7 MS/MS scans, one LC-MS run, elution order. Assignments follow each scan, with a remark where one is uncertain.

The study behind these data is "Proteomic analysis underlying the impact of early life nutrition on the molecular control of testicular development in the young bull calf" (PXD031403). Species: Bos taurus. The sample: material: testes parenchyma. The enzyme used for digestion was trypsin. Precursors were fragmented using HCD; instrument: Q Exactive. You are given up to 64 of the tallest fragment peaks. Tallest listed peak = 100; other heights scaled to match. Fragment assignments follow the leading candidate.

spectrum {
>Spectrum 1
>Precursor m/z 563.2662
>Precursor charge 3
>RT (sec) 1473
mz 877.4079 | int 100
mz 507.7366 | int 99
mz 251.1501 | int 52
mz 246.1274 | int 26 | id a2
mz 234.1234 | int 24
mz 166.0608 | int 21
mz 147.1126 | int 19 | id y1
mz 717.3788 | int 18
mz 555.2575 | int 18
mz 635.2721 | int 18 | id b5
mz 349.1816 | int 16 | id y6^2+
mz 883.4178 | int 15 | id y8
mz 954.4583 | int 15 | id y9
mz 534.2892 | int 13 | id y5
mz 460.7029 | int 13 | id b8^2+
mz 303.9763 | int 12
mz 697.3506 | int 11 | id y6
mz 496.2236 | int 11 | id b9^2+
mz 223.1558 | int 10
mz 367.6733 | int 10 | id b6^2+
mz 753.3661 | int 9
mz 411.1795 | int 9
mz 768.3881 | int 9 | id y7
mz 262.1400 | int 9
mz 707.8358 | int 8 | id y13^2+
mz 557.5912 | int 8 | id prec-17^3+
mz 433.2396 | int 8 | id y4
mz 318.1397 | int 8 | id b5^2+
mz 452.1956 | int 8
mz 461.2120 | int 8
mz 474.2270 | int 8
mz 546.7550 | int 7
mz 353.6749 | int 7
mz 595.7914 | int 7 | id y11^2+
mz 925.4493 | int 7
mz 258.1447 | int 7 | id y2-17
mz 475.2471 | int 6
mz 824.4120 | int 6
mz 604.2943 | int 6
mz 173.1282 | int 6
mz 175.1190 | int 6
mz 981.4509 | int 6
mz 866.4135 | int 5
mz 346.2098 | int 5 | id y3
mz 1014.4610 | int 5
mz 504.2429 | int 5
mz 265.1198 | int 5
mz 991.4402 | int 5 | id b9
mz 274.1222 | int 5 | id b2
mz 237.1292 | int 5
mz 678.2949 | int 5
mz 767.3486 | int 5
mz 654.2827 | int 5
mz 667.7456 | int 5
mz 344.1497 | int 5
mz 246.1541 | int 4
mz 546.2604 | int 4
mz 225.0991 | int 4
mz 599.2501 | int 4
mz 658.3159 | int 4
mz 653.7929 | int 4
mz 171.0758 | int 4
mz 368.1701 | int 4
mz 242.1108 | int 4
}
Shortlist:
* C(cam)LSHHVADAYTSAQK (confidence 0.99)
Order not shown by the fragments: C1-L2, S3-H4, A13-Q14

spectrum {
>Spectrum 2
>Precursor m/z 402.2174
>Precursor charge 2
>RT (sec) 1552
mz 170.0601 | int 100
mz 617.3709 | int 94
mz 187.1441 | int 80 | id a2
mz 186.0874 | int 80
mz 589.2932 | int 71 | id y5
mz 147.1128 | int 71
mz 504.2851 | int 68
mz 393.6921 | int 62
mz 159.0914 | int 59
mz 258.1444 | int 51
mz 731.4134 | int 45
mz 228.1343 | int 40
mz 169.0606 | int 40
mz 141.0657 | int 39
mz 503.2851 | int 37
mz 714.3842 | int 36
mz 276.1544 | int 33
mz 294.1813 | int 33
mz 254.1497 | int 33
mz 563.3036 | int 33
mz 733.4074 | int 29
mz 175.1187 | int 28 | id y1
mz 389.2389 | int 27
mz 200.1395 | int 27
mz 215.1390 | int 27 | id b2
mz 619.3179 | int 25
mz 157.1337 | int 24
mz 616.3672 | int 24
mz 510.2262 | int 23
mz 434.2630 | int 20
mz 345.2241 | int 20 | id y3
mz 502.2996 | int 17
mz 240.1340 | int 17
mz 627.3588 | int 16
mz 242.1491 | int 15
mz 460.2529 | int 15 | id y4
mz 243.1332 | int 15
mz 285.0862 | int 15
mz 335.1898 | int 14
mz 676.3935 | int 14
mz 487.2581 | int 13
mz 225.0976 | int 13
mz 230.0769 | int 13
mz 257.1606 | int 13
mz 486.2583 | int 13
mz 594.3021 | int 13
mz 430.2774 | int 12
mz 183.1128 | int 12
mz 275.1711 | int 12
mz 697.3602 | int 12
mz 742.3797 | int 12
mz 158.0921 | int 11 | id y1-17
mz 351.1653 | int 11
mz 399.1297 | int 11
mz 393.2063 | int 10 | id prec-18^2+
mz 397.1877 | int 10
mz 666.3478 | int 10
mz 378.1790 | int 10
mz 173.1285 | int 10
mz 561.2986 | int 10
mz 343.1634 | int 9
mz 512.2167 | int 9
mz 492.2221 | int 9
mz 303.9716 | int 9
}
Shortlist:
* TLEDVAR (confidence 0.90)
Order not shown by the fragments: T1-L2, V5-A6

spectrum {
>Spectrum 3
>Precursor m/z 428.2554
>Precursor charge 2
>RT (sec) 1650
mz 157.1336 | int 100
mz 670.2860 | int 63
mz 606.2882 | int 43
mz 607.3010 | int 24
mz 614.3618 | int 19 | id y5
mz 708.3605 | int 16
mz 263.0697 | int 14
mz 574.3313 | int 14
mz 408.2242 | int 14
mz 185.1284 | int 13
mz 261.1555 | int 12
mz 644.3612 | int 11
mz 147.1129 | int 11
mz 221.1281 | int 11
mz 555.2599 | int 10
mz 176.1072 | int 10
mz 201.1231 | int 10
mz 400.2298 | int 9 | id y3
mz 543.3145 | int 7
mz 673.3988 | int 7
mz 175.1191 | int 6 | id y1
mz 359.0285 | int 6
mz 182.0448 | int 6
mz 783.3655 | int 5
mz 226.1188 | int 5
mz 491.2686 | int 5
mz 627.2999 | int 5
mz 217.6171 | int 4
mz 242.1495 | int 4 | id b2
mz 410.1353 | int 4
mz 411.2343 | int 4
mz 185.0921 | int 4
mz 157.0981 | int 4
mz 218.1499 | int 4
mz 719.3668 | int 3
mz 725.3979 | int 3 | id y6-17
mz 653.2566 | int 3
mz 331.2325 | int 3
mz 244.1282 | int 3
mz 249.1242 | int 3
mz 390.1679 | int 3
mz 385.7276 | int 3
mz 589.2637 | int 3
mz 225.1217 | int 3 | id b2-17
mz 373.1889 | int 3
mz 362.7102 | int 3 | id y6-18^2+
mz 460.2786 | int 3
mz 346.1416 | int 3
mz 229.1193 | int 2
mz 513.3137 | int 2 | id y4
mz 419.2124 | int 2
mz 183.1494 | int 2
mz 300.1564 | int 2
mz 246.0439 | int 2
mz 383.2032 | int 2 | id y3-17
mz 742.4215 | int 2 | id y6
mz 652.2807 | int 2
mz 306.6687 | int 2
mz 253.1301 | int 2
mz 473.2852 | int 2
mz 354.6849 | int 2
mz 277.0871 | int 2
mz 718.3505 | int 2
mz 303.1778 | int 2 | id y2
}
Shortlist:
* LQTLPQR (confidence 0.90)
Order not shown by the fragments: none

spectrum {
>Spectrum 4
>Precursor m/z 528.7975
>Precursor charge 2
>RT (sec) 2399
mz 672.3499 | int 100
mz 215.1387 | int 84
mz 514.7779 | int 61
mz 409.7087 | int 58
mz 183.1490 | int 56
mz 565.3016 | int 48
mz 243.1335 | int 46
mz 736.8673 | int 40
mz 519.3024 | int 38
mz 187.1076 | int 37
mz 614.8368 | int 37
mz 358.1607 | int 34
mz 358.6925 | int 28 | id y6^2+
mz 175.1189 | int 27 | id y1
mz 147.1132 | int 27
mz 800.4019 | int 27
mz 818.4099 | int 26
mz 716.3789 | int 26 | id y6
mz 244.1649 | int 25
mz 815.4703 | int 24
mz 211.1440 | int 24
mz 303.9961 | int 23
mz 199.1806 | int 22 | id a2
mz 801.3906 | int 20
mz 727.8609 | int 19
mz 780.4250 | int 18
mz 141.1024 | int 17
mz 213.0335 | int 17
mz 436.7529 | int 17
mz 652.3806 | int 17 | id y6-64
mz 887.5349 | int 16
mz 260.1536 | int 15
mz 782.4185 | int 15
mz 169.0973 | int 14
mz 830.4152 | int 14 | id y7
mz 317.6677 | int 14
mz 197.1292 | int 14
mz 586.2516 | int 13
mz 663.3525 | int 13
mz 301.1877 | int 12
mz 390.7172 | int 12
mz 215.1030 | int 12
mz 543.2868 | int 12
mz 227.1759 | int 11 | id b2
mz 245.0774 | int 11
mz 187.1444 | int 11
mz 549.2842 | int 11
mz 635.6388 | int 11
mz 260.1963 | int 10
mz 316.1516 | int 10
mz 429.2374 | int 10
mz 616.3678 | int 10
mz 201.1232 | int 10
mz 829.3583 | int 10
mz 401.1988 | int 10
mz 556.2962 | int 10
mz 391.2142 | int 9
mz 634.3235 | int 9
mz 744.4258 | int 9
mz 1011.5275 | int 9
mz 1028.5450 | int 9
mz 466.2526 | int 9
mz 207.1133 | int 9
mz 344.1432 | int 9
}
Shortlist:
* ILNPM(ox)TVPR (confidence 0.90)
Order not shown by the fragments: P4-P8

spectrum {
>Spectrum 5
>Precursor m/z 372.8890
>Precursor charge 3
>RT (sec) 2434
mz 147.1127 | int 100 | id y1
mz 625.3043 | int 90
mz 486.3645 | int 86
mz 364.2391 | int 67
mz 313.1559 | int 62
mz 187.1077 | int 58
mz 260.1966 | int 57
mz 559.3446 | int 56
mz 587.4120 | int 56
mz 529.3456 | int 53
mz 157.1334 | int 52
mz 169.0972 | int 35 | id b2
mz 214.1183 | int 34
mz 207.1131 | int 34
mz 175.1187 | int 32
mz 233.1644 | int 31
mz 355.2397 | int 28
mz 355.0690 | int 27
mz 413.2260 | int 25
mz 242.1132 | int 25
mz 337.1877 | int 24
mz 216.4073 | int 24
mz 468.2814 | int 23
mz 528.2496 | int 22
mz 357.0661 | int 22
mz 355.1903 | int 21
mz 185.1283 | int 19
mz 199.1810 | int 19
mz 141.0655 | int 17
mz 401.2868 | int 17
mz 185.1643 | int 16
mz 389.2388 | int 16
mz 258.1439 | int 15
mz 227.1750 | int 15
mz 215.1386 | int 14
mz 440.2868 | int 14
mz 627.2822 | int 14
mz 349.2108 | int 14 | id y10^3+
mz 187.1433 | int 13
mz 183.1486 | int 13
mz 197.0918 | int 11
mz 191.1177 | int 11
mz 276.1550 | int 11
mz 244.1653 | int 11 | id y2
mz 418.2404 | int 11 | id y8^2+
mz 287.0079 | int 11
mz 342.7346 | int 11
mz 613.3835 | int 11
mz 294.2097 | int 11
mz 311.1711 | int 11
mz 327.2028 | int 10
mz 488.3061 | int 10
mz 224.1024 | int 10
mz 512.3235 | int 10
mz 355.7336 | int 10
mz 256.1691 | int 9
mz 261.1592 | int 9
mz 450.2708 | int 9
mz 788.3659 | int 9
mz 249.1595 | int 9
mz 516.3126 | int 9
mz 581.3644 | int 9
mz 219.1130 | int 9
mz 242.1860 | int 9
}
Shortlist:
* APIGGINHLPK (confidence 0.60)
* another sequence or form (confidence 0.40)
Further peaks fit a co-eluting peptide: LFAYPDTHR (3+, m/z 373.85): y1 175.12, b2 261.16, y3 413.23, y4 528.25, y5 625.30, y6 788.37

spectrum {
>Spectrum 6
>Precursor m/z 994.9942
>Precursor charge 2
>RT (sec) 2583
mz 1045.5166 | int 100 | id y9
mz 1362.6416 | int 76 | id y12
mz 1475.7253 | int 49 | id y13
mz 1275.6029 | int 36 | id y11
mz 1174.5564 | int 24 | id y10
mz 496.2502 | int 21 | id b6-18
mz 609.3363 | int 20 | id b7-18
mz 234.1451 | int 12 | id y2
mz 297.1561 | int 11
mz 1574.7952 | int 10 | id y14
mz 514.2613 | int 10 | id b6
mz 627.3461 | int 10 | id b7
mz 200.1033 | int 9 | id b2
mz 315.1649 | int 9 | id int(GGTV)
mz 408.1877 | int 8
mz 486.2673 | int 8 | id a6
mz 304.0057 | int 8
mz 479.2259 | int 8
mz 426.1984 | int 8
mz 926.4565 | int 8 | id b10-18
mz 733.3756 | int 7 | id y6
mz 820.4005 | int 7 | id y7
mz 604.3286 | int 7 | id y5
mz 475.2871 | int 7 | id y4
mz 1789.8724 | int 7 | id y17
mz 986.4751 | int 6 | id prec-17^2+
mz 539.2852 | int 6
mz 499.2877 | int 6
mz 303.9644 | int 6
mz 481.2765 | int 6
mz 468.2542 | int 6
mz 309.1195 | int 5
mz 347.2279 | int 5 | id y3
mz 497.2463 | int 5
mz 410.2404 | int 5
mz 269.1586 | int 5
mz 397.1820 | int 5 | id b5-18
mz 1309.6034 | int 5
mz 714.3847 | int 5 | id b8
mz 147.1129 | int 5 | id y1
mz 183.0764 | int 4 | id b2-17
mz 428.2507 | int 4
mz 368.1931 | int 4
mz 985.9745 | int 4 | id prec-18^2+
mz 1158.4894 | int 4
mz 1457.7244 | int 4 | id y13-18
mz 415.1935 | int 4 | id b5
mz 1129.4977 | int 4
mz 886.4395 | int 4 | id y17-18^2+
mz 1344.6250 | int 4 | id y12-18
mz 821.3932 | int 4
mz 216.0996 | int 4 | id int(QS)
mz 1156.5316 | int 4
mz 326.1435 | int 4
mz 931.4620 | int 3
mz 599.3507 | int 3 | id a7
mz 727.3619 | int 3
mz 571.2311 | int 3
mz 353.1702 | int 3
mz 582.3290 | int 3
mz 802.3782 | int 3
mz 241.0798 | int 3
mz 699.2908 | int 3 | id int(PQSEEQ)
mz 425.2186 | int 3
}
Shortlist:
* AQGGTVLSTEPQSEEQLSK (confidence 0.99)
Order not shown by the fragments: A1-Q2, G3-T5, P11-Q12

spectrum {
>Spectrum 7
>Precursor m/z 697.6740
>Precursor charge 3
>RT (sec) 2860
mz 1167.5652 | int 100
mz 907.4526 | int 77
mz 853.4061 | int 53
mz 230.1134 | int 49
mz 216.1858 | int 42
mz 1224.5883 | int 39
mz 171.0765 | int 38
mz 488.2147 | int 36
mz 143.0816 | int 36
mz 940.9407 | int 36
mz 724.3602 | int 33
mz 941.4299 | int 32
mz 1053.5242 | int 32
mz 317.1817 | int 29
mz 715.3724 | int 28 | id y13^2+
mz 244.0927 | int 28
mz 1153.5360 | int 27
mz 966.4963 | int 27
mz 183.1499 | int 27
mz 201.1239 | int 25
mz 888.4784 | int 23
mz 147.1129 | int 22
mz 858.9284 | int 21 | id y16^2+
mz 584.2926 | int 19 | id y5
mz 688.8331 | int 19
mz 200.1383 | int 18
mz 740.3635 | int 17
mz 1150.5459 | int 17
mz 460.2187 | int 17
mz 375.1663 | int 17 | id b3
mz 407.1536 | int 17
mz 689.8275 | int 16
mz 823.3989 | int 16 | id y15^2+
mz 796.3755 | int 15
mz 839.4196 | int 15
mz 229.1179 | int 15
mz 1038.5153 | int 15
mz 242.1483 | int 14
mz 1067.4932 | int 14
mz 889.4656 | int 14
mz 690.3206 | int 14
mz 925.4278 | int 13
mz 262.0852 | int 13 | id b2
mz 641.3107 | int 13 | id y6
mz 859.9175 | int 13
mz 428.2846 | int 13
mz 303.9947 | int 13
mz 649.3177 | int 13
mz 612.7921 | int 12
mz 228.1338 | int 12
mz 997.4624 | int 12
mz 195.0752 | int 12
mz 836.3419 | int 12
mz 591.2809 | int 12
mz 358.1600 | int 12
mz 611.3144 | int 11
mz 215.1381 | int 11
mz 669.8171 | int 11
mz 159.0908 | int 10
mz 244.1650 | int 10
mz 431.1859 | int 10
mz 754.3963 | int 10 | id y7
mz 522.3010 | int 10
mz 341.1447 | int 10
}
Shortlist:
* M(ox)NLASEPQEALHIGSAHNR (confidence 0.90)
Order not shown by the fragments: M1-N2, S5-E6, P7-H12, S15-R19